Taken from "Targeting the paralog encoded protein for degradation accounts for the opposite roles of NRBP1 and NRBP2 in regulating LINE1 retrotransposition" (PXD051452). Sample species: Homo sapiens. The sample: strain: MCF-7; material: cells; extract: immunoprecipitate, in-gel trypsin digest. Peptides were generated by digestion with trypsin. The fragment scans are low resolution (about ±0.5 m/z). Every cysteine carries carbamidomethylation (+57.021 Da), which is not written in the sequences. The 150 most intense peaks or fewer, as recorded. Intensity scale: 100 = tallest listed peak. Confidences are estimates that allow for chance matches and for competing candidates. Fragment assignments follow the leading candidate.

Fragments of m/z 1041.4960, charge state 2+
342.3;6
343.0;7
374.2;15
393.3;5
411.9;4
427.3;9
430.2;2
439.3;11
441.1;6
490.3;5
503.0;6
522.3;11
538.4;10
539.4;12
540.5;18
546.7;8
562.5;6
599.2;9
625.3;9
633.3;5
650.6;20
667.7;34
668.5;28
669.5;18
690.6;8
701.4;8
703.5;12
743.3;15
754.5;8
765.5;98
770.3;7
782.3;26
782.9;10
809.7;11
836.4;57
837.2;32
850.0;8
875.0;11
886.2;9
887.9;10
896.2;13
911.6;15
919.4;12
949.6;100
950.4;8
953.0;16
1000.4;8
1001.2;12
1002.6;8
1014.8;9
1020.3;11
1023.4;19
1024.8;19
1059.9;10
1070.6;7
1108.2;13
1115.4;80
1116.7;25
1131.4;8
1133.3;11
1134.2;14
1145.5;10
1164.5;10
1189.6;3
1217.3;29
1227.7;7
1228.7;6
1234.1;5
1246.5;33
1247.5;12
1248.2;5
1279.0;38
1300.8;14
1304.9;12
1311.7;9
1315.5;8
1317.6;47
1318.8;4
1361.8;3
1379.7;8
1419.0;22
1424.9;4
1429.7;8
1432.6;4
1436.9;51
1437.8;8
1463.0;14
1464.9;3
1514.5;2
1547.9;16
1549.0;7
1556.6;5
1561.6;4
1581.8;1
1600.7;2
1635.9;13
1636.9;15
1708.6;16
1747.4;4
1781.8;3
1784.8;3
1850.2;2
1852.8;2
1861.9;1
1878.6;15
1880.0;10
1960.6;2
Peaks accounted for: y4 374.2 | a4 490.3 | y6-NH3 633.3 | y6 650.6 | y13++ 690.6 | b6 703.5 | y7 765.5 | y15++ 782.9 | y8 836.4 | y8 isotope 837.2 | y17++ 911.6 | b8 919.4 | y9 949.6 | y9 isotope 950.4 | b9-H2O 1002.6 | b11 1246.5 | b11 isotope 1247.5 | y12 1279.0 | b12-NH3 1300.8 | b12 1317.6 | b12 isotope 1318.8 | y13-H2O 1361.8 | y13 1379.7 | b13 1432.6 | y14 1436.9 | y14 isotope 1437.8 | y15-NH3 1547.9 | y15-NH3 isotope 1549.0 | b14 1561.6 | y16 1635.9 | y16 isotope 1636.9 | b17-NH3 1861.9
Proposed sequence: (+26.02)-FSWAQGTDTILADEM(+15.99)GLGK
Reliability: fairly high
Modifications: an acetaldehyde adduct on the N-terminus and oxidation on M15
Monoisotopic mass: 2080.9776 Da
Precursor error: -0.1 ppm
Matched intensity: 45%
Bond coverage: 13 of 18
Neutral mass: 2080.977 Da
Order not fixed by the main ion series: F1-S2, T9-I10, G16-K19